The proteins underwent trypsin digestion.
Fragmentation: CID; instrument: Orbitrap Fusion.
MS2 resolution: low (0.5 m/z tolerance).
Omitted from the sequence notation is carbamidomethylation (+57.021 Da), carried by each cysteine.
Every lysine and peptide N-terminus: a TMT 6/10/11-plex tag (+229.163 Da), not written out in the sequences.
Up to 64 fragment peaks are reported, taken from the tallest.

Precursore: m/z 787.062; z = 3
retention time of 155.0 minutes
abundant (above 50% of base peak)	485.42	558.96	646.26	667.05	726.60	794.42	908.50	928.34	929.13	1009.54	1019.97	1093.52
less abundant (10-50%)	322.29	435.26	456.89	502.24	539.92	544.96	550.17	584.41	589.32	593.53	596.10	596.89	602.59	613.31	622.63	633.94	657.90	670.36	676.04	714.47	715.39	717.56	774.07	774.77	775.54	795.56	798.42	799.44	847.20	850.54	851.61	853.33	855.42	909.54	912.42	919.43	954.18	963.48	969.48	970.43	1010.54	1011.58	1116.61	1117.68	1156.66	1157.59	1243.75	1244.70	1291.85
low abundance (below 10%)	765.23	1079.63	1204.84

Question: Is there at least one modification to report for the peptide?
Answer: No modifications to list.

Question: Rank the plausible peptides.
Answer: QGSPAQGGGFSFTNPFDIFR
Probability correct: 99%

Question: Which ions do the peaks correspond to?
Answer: 322.29 -> y_2; 435.26 -> y_3; 502.24 -> b_3; 558.96 -> b_10++; 593.53 -> b_11-H2O++; 602.59 -> b_11++; 613.31 -> y_10-H2O++; 622.63 -> y_10++; 667.05 -> b_12-H2O++; 670.36 -> b_5; 676.04 -> b_12++; 717.56 -> b_13-H2O++; 726.60 -> b_13++; 794.42 -> y_6; 795.56 -> y_6 isotope; 798.42 -> b_6; 799.44 -> b_6 isotope; 855.42 -> b_7; 908.50 -> y_7; 909.54 -> y_7 isotope; 912.42 -> b_8; 954.18 -> b_17-H2O++; 969.48 -> b_9; 970.43 -> b_9 isotope; 1009.54 -> y_8; 1010.54 -> y_8 isotope; 1019.97 -> b_18++; 1093.52 -> b_19++; 1116.61 -> b_10; 1117.68 -> b_10 isotope; 1156.66 -> y_9; 1243.75 -> y_10; 1244.70 -> y_10 isotope

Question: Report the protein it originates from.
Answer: DnaJ shv (PAPYR_5254, A0ABQ8UJH6), residues 88 to 107.

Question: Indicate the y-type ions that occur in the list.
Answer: y2, y3, y6, y7, y8, y9 and y10.

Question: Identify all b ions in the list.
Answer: b3, b5, b6, b7, b8, b9, b10, b11, b12, b13, b18 and b19.